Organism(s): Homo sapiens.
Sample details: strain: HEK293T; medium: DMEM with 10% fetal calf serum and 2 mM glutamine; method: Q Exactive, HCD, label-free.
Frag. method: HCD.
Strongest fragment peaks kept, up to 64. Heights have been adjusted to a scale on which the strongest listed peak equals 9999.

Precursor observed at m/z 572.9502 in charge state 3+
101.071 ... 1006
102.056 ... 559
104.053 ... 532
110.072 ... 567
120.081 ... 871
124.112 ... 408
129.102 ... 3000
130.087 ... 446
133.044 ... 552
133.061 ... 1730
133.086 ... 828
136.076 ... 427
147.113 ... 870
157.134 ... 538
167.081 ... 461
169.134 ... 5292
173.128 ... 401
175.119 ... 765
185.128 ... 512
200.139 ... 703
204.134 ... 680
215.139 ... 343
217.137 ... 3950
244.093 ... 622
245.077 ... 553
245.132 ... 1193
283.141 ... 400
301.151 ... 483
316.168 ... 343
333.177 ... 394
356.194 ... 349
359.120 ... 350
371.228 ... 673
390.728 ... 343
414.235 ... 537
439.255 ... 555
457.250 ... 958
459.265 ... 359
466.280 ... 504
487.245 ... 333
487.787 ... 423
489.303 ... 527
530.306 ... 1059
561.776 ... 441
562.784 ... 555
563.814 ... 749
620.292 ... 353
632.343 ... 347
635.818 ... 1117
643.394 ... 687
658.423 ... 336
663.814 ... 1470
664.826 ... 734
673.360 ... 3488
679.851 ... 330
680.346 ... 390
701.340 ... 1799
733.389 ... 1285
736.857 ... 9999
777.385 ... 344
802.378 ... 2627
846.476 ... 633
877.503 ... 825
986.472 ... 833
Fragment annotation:
101.071  immonium Q
104.053  immonium M
136.076  immonium Y
217.137  a2
245.132  b2
283.141  y4-H2O
301.151  y4
316.168  b3
457.250  y5
487.245  internal-AMQR
562.784  y11-H2O++
635.818  y12++
701.340  y13++
736.857  y14++
802.378  y15++
986.472  y10
Best match: LMAMQRPGPYDRPGAG
Conf.: 0.90
Theoretical neutral mass: 1715.8236 Da | Explained intensity: 40% | Cleavages seen: 7 of 15 | Measured neutral mass: 1715.829 Da | Residues whose order the peaks leave open: Q5-R6, P7-D11, P13-G16
Another precursor seems to contribute: GDKITWIEGK, 2+, precursor 573.81. Ions: y1 147.113, y2 204.134, y3 333.177, b4 414.235, y5 632.343, y6 733.389, y7 846.476